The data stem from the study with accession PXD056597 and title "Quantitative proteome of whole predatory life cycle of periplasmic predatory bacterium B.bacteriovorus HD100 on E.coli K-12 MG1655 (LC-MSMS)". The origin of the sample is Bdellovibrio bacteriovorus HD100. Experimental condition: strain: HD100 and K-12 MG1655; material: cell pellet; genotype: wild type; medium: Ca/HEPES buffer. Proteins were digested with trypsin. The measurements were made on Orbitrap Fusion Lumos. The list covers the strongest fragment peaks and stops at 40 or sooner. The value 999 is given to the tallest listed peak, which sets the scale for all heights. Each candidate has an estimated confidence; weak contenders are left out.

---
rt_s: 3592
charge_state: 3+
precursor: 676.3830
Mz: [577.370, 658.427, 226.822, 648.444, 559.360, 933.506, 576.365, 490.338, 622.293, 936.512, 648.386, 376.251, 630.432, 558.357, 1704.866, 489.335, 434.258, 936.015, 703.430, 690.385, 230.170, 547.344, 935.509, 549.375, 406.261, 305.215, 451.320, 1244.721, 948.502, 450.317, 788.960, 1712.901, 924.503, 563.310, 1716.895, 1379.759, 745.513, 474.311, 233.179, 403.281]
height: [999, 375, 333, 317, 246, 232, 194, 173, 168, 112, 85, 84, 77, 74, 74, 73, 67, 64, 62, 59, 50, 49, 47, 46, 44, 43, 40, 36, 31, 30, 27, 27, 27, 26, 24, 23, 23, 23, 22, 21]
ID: [TMTpro]-TIEPK[TMTpro]LDGNFER (45%)
Precursor neutral mass: 2026.127 Da
Fragment assignments: y5 (622.293), y9 (1379.759), y9 2+ (690.385), b1 (406.261), b3 (648.386), b7 2+ (703.430), b9 2+ (788.960), whole tag (305.215)